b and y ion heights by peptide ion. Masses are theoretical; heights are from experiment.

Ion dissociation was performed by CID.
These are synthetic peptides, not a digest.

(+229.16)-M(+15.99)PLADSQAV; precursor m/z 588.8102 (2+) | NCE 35
377.206 : 80 b1+
474.258 : 20 b2+
519.241 : 40 y5+
658.380 : 80 b4+
773.406 : 60 b5+
800.415 : 60 y8+
860.439 : 40 b6+
988.497 : 100 b7+

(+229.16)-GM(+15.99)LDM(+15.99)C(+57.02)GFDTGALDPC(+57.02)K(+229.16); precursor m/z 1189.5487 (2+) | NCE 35
376.276 : 6 y1+
536.306 : 2 y2+
633.359 : 100 y3+
662.338 : 9 b4+
748.386 : 5 y4+
809.373 : 1 b5+
861.470 : 2 y5+
932.507 : 1 y6+
969.404 : 2 b6+
989.529 : 5 y7+
1046.457 : 2 y16++
1090.576 : 25 y8+
1205.603 : 2 y9+
1288.521 : 12 b9+
1389.569 : 1 b10+
1409.693 : 2 y11+
1517.627 : 2 b12+
1630.711 : 2 b13+
1716.759 : 6 y13+
1745.738 : 34 b14+

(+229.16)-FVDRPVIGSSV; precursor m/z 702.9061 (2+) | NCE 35
349.172 : 6 y4+
377.239 : 11 b1+
462.256 : 4 y5+
472.282 : 8 b6++
476.307 : 7 b2+
514.790 : 12 y10++
528.824 : 11 b7++
557.335 : 9 b8++
591.334 : 66 b3+
600.851 : 100 b9++
644.367 : 76 b10++
658.377 : 8 y7+
747.435 : 8 b4+
814.478 : 59 y8+
929.505 : 10 y9+
943.556 : 4 b6+
1028.573 : 17 y10+
1056.640 : 4 b7+
1113.662 : 2 b8+
1200.694 : 2 b9+

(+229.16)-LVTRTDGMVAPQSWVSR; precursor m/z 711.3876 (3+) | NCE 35
262.151 : 2 y2+
343.254 : 8 b1+
350.239 : 6 b4++
361.219 : 2 y3+
400.763 : 3 b5++
430.225 : 7 y7++
442.323 : 6 b2+
458.277 : 100 b6++
465.743 : 2 y8++
486.787 : 8 b7++
515.277 : 4 y9++
543.370 : 7 b3+
547.299 : 5 y4+
552.308 : 10 b8++
580.798 : 2 y10++
601.842 : 15 b9++
634.331 : 12 y5+
637.360 : 37 b10++
699.471 : 8 b4+
749.916 : 5 b12++
762.389 : 3 y6+
793.432 : 13 b13++
800.519 : 2 b5+
845.920 : 3 y15++
859.442 : 36 y7+
886.472 : 11 b14++
895.454 : 30 y16++
915.546 : 4 b6+
930.479 : 13 y8+
936.006 : 3 b15++
972.568 : 2 b7+
979.522 : 16 b16++
1029.548 : 3 y9+
1103.608 : 2 b8+
1160.588 : 3 y10+
1202.677 : 3 b9+
1217.609 : 39 y11+
1273.714 : 5 b10+
1332.636 : 1 y12+
1433.684 : 1 y13+

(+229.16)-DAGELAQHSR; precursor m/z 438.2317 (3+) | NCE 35
175.119 : 5 y1+
200.109 : 11 y3++
262.151 : 19 y2+
264.138 : 5 y4++
299.656 : 25 y5++
345.197 : 6 b1+
356.198 : 55 y6++
399.210 : 54 y3+
416.234 : 14 b2+
420.720 : 6 y7++
449.230 : 3 y8++
473.256 : 12 b3+
484.749 : 6 y9++
526.272 : 14 b8++
527.268 : 56 y4+
569.788 : 9 b9++
598.306 : 40 y5+
602.298 : 100 b4+
711.390 : 5 y6+
715.382 : 39 b5+
786.419 : 12 b6+
914.478 : 6 b7+

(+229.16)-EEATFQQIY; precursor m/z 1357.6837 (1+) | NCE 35
488.255 : 11 b2+
559.292 : 18 b3+
660.340 : 27 b4+
807.409 : 38 b5+
935.467 : 72 b6+
1063.526 : 47 b7+
1176.610 : 100 b8+

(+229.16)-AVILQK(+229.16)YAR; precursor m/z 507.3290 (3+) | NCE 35
175.119 : 15 y1+
246.156 : 3 y2+
301.207 : 14 b1+
383.742 : 3 y4++
400.276 : 23 b2+
409.219 : 5 y3+
447.772 : 3 y5++
513.360 : 26 b3+
556.384 : 77 b6++
560.856 : 17 y7++
610.390 : 29 y8++
626.444 : 12 b4+
637.915 : 41 b7++
673.434 : 100 b8++
754.502 : 5 b5+
766.477 : 3 y4+
894.536 : 3 y5+
1007.620 : 3 y6+

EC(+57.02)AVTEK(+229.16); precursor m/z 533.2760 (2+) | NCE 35
290.081 : 7 b2+
361.118 : 9 b3+
376.276 : 51 y1+
388.739 : 1 y5++
460.186 : 20 b4+
468.755 : 5 y6++
505.318 : 49 y2+
561.234 : 7 b5+
606.366 : 100 y3+
690.276 : 8 b6+
705.434 : 13 y4+
776.472 : 10 y5+
936.502 : 2 y6+

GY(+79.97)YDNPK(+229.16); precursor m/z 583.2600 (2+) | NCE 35
301.058 : 11 b2+
376.276 : 33 y1+
433.234 : 3 y5++
464.122 : 10 b3+
473.328 : 100 y2+
587.371 : 2 y3+
693.192 : 39 b5+
702.398 : 8 y4+
790.244 : 8 b6+
865.462 : 5 y5+

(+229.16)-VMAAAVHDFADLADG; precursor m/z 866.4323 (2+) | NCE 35
455.263 : 3 b7++
460.279 : 2 b2+
490.214 : 5 y5+
512.776 : 16 b8++
531.316 : 2 b3+
586.310 : 12 b9++
602.353 : 3 b4+
621.829 : 17 b10++
673.390 : 35 b5+
679.342 : 100 b11++
708.320 : 2 y7+
735.884 : 50 b12++
771.403 : 47 b13++
772.459 : 23 b6+
823.347 : 2 y8+
828.916 : 68 b14++
909.518 : 5 b7+
960.406 : 5 y9+
1024.545 : 5 b8+
1059.474 : 1 y10+
1171.613 : 3 b9+
1242.650 : 1 b10+
1357.677 : 1 b11+

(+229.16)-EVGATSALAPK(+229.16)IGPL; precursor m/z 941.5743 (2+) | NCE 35
359.213 : 13 b1+
458.281 : 12 b2+
515.303 : 10 b3+
586.340 : 16 b4+
648.908 : 1 y11++
687.387 : 14 b5+
712.937 : 1 y13++
742.448 : 73 b11++
756.518 : 12 y5+
774.419 : 16 b6+
798.990 : 72 b12++
827.501 : 45 b13++
845.457 : 31 b7+
853.571 : 100 y6+
876.027 : 6 b14++
924.608 : 29 y7+
958.541 : 42 b8+
1029.578 : 69 b9+
1037.692 : 17 y8+
1108.729 : 11 y9+
1195.761 : 14 y10+
1296.809 : 11 y11+
1367.846 : 4 y12+
1424.867 : 11 y13+
1523.936 : 7 y14+
1653.994 : 2 b13+

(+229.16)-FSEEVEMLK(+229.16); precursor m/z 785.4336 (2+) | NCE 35
375.225 : 4 y4++
376.276 : 73 y1+
377.239 : 43 b1+
464.271 : 22 b2+
489.281 : 3 y6++
489.360 : 44 y2+
593.313 : 60 b3+
620.400 : 88 y3+
722.356 : 100 b4+
749.443 : 75 y4+
821.424 : 55 b5+
848.511 : 67 y5+
950.467 : 98 b6+
977.554 : 54 y6+
1081.507 : 59 b7+
1106.596 : 24 y7+
1193.629 : 72 y8+
1194.591 : 84 b8+